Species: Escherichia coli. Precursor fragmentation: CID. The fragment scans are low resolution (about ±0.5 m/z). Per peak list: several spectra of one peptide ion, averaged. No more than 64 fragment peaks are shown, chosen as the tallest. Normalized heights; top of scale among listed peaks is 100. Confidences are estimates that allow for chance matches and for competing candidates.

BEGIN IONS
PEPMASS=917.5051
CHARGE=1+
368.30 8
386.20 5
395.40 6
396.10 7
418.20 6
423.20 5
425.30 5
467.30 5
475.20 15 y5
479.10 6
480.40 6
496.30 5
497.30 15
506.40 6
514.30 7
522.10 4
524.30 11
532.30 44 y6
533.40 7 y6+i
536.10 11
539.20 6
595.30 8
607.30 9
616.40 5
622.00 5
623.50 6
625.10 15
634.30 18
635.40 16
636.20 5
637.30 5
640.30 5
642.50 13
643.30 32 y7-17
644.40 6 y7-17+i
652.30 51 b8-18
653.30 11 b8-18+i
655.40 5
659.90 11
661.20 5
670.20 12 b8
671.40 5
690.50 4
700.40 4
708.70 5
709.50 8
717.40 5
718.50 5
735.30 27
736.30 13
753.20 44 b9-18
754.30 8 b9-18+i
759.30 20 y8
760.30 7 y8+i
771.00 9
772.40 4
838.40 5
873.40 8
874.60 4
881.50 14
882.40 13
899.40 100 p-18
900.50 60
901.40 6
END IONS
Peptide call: GTVQGGGLTK [secure, 99%]
Mods: none
Calculated monoisotopic mass: 916.4978 Da
Intensity explained: 44%
Species: Escherichia coli